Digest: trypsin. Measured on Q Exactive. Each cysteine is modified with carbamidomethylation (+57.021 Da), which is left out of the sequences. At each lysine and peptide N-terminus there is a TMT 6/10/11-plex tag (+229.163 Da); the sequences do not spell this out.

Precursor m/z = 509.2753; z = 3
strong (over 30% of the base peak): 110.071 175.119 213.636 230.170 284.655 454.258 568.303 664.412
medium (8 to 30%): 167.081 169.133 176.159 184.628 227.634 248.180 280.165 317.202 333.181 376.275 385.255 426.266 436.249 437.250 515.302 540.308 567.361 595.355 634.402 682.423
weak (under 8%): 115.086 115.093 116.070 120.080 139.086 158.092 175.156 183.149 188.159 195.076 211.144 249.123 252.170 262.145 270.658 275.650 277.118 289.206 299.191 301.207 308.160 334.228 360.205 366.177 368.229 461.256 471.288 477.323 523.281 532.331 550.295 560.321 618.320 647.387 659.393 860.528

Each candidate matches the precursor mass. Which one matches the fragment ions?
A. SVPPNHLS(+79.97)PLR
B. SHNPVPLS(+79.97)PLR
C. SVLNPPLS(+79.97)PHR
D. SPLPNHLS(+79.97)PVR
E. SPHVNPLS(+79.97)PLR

B, which is SHNPVPLS(+79.97)PLR. Tally of matched b and y ions: 3 for A, 8 for B, 2 for C, 2 for D and 3 for E.

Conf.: firm
Fragment matches: 110.071 = immonium H, 158.092 = y1-NH3, 175.119 = y1, 183.149 = internal-PL-CO, 211.144 = internal-PL, 227.634 = b2²⁺, 230.170 = cleaved tag, 275.650 = b3-H2O²⁺, 284.655 = b3²⁺, 289.206 = a1, 317.202 = b1, 333.181 = b4²⁺, 368.229 = y3-NH3, 385.255 = y3, 426.266 = a2, 436.249 = b2-H2O, 454.258 = b2, 540.308 = a3, 550.295 = b3-H2O, 567.361 = y5-H3PO4, 568.303 = b3, 664.412 = y6-H3PO4, 860.528 = y8-H3PO4